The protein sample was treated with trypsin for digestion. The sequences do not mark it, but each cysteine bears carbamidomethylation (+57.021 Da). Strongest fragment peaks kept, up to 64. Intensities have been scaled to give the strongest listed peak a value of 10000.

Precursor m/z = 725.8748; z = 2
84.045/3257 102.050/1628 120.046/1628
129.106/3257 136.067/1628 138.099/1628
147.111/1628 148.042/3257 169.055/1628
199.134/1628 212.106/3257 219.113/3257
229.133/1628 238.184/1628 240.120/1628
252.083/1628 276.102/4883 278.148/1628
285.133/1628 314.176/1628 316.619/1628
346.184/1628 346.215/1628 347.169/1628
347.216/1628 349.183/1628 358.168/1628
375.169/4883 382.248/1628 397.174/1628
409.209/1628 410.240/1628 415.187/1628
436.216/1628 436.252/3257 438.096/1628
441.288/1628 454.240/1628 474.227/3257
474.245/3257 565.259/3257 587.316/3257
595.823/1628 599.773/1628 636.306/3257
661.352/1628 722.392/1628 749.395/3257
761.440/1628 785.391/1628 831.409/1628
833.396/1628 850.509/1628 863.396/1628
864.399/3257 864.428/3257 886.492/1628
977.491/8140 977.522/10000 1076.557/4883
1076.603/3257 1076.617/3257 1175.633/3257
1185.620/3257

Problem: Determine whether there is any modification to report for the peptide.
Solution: Yes; oxidation on M3.

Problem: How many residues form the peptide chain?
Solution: 14 residues.

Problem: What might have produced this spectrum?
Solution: GAM[Oxidation]VVIDIAESAMK
Confidence: 99%

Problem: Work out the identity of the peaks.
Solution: 977.491 y9, 276.102 b3, 375.169 b4, 1076.557 y10, 84.045 E-H2O immonium, 474.245 b5, 565.259 y5, 587.316 b6, 636.306 y6, 749.395 y7, 864.399 y8, 1175.633 y11, 147.111 y1, 278.148 y2, 349.183 y3, 410.240 b5-CH4SO, 436.216 y4

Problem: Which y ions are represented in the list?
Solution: y1, y2, y3, y4, y5, y6, y7, y8, y9, y10 and y11.

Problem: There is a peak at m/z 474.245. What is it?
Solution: m/z 474.245, ion b5, the first 5 residues (GAMVV), charge 1+.

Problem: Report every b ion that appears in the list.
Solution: b3, b4, b5 and b6.